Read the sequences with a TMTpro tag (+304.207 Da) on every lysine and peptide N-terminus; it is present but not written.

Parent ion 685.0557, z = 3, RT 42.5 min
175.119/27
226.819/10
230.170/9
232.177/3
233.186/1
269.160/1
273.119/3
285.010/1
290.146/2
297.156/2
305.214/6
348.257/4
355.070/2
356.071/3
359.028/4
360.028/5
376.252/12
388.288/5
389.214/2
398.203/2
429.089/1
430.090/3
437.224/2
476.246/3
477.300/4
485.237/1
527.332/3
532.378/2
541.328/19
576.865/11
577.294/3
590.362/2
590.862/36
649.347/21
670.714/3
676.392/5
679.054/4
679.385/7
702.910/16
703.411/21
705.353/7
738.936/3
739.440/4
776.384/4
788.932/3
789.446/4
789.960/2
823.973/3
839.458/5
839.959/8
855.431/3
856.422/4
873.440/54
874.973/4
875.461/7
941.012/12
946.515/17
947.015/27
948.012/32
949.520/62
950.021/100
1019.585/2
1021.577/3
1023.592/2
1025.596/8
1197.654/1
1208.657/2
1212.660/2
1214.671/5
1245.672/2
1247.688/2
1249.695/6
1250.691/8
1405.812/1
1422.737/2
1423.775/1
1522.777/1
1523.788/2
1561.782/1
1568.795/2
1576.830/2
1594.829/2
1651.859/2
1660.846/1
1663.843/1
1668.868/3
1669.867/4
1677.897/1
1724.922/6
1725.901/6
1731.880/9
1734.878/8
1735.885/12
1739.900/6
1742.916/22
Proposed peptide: ATGDKVPAGATSVDR
Est. probability: 0.99
Runners-up: none found
PTMs: only the fixed ones; Calculated mass: 2052.1461 Da; Precursor error: -0.4 ppm; Bond coverage: 13 of 14; Neutral mass: 2052.145 Da
Explained peaks: y1 (175.119) | y2-NH3 (273.119) | y2 (290.146) | PAGA internal (297.156) | whole tag (305.214) | a1 (348.257) | b1 (376.252) | y3 (389.214) | PAGAT internal (398.203) | y9^2 (437.224) | y4 (476.246) | b2 (477.300) | PAGATS internal (485.237) | b5^2 (541.328) | y5 (577.294) | b6^2 (590.862) | b4 (649.347) | parent-H2O^3 (679.054) | parent-NH3^3 (679.385) | y11^2 (702.910) | b9^2 (703.411) | y7 (705.353) | b10^2 (738.936) | b10^2 iso1 (739.440) | y8 (776.384) | y13^2 (788.932) | b12-H2O^2 (823.973) | y14^2 (839.458) | y14^2 iso1 (839.959) | y9-H2O (855.431) | y9-NH3 (856.422) | y9 (873.440) | y14 (1677.897)

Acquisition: Proteins were proteolysed with trypsin. Acquisition was done on Orbitrap Fusion Lumos.